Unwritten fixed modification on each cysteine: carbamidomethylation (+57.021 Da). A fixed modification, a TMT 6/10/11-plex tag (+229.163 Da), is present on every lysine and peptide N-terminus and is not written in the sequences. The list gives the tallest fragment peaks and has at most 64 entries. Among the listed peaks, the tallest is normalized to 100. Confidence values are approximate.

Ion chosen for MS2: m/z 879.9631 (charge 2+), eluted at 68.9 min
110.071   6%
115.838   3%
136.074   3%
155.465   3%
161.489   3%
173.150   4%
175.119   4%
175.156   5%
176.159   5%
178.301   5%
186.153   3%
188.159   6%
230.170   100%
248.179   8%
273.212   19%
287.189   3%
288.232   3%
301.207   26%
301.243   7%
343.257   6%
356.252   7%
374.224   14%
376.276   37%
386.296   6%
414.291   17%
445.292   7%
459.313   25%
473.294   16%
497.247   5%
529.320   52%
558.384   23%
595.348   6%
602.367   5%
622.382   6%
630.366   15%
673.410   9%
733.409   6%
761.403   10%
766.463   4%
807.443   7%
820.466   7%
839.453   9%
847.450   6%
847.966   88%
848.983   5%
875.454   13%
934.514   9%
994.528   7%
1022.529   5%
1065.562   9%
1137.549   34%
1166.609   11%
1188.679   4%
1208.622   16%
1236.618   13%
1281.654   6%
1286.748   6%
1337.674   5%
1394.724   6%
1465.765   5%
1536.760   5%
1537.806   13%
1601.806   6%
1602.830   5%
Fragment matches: 376.276 is y(1) +K, 622.382 is y(3) +VM(ox), 301.207 is b(1) +A, 414.291 is b(2) +L, 529.320 is b(3) +D, 630.366 is b(4) +T, 761.403 is b(5) +M, 875.454 is b(6) +N, 1022.529 is b(7) +F, 1137.549 is b(8) +D, 1236.618 is b(9) +V, 459.313 is y(2)-CH4SO, 558.384 is y(3)-CH4SO, 673.410 is y(4)-CH4SO, 1065.562 is y(7)-CH4SO, 1166.609 is y(8)-CH4SO, 1394.724 is y(10)-CH4SO, 273.212 is a(1), 386.296 is a(2), 733.409 is a(5), 994.528 is a(7), 1208.622 is a(9), 847.966 is prec-CH4SO 2+, 230.170 is cleaved tag
Peptide matches:
* ALDTMNFDVM(ox)K | near certain
Modifications: oxidation on M10
Chemical formula: C71[13C]8H129N15[15N]2O23S2
Calculated mass: 1757.9098 Da
Precursor mass error: +1.1 ppm
Matched intensity: 70%
Bond coverage: 10 of 10
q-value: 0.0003
Organism: Mus musculus
Neutral mass: 1757.912 Da
Residues the ladder does not order: none

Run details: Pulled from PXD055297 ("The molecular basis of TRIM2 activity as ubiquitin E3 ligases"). The study covers Homo sapiens and Mus musculus. Sample conditions: method: TMT isobaric labelling, high pH reversed-phase fractionation, nanoLC-MS/MS DDA; fraction: fraction 3. Enzymatic digestion was performed using trypsin. Acquired with HCD fragmentation.